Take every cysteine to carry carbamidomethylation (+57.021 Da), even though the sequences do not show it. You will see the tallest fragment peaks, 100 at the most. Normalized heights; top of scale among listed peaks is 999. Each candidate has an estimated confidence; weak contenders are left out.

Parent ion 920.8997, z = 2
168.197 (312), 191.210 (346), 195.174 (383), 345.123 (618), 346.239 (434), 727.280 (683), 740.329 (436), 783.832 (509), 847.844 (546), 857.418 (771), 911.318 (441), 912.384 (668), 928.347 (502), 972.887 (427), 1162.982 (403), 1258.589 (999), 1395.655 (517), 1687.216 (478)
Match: CPSTHSEELHDCIQK
Certainty: confident, 99%
PTMs: only the fixed ones | Calculated mass: 1839.7880 Da | Explained intensity: 58% | Bond coverage: 7 of 14 | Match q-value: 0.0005 | Protein's organism: Homo sapiens | Order not fixed by the main ion series: C1-S3, S6-E8, L9-C12
Ions assigned:
345.123,b3
727.280,b12(2+)
740.329,y12-NH3(2+)
783.832,b13(2+)
847.844,b14(2+)
912.384,parent-NH3(2+)
928.347,b8
1258.589,y10
1395.655,y11

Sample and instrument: Sample organism: Homo sapiens. Conditions of this sample: material: retinal pigment epithelium, organelle-enriched fraction; clinical group: early AMD (Minnesota Grading System stage 2). Proteolysis: trypsin. Measured on Orbitrap Fusion Lumos.